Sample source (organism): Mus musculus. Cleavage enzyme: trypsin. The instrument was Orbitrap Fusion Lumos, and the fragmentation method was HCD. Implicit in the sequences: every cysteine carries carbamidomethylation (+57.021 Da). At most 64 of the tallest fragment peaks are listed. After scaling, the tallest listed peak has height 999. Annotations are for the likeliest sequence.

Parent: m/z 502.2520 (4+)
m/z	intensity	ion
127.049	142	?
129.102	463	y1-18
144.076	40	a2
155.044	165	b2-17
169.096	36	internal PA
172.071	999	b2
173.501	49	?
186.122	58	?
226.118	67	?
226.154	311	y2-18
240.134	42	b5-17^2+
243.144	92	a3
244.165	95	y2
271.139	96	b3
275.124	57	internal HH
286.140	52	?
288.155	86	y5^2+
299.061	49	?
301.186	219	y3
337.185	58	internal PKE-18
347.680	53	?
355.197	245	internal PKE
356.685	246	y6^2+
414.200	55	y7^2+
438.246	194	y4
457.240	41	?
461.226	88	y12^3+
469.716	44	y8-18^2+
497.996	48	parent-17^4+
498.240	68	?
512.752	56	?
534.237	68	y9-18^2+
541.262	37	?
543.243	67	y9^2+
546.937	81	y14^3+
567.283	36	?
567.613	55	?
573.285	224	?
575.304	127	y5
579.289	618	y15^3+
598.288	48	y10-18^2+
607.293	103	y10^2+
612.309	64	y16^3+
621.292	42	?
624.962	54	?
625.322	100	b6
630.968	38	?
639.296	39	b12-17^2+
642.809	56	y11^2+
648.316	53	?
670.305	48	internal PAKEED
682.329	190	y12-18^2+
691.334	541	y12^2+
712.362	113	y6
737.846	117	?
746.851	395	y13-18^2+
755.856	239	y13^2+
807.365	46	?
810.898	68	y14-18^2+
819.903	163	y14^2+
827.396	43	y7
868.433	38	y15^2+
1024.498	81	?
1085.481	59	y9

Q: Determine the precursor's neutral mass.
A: Multiplying (m/z − 1.00728) by 4 gives a neutral mass of 2004.979 Da.

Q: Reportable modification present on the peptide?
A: No reportable modification.

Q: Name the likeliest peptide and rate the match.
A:
* GNVPKEPAKEEDHHHGPK | 99%

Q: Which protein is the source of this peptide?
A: Interferon-activable protein 204 (Ifi204, P0DOV2), residues 416 to 433.

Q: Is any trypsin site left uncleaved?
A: Missed sites: 2, after K5 and K9.

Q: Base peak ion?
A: m/z 172.071: b2, the first 2 residues (GN), charge 1+.

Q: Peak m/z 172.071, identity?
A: What appears at m/z 172.071 is b2, namely the first 2 residues (GN), charge 1+.